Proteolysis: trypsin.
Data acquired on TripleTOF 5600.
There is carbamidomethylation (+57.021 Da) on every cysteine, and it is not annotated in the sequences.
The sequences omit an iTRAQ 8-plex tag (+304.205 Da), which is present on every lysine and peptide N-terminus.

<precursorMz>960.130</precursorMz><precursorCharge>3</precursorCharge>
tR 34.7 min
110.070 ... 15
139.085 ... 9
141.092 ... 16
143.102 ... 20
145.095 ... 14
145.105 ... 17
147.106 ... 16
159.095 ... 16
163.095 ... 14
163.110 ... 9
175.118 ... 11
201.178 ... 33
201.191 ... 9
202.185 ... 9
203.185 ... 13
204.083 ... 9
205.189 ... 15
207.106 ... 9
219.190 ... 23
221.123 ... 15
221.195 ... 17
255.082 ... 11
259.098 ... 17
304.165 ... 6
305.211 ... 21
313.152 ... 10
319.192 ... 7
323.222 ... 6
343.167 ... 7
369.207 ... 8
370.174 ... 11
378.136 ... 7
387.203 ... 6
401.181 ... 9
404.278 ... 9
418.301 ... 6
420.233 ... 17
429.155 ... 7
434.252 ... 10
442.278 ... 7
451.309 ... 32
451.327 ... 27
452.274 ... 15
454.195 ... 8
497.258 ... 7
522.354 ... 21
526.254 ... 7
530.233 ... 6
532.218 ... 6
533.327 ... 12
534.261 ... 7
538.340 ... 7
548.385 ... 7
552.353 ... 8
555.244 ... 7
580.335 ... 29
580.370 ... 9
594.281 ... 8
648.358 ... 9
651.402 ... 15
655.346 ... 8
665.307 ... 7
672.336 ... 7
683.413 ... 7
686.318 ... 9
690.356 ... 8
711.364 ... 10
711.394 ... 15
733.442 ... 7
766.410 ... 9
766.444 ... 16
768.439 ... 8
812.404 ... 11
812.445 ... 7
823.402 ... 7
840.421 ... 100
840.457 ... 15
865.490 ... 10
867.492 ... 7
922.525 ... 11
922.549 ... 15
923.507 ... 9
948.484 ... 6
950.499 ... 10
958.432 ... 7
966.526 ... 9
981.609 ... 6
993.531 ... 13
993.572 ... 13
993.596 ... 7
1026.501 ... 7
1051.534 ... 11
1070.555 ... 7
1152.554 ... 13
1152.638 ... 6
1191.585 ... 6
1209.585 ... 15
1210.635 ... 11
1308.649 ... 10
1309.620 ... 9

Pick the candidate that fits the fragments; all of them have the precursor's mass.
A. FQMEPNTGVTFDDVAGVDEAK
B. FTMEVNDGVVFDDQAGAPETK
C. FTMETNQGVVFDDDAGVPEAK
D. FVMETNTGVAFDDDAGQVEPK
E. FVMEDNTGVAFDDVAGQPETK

FQMEPNTGVTFDDVAGVDEAK, candidate A.

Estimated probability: 0.99
Labelled peaks: y1 451.309, y2 522.354, y3 651.402, y4 766.410, y5 865.490, y6 922.525, y7 993.572, b1 452.274, b2 580.335, b3 711.394, b4 840.421, b6 1051.534, b7 1152.554, b8 1209.585, b9 1308.649, b4-NH3 823.402, b8-H2O 1191.585, a2 552.353, PNT internal 313.152, PNTG internal 370.174, whole tag 305.211